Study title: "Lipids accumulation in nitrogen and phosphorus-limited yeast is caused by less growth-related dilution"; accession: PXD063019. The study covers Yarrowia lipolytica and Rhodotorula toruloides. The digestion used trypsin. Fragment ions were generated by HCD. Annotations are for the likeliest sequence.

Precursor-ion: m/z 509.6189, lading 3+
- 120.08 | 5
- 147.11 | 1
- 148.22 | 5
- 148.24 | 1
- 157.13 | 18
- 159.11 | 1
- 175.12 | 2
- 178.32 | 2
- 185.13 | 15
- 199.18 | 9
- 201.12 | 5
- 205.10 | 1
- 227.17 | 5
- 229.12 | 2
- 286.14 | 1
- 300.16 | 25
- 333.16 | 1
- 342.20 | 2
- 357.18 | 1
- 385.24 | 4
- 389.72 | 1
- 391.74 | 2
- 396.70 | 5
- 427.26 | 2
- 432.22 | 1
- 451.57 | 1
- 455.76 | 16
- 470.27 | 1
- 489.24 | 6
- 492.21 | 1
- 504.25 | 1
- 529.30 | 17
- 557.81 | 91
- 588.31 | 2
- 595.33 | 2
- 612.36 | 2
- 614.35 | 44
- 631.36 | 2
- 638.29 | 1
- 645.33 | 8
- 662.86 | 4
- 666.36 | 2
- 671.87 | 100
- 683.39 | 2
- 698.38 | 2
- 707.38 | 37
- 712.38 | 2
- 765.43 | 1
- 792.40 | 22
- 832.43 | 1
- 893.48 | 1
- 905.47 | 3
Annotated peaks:
mz,ion
175.12,y1 +R
612.36,y5
683.39,y6 +A
342.20,y6^2
391.74,y7^2 +V
427.26,y8^2 +A
455.76,y9^2 +G
529.30,y10^2 +F
557.81,y11^2 +G
614.35,y12^2 +L
671.87,y13^2 +D
707.38,y14^2 +A
185.13,b2 +LA
300.16,b3 +D
470.27,b5 +LG
595.33,y5-NH3
666.36,y6-NH3
765.43,y7-NH3
662.86,y13-H2O^2
698.38,y14-H2O^2
157.13,a2
201.12,int(DL-CO)
205.10,int(GF)
229.12,int(DL)
286.14,int(DLG)
333.16,int(GFGA)
357.18,int(ADLG)
120.08,immonium F
Proposed peptide: LADLGFGAVAPRPSR - 99%
Monoisotopic mass: 1525.8365 Da | Error: -1.1 ppm | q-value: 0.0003 | Measured neutral mass: 1525.835 Da | Order taken from the database: P11-S14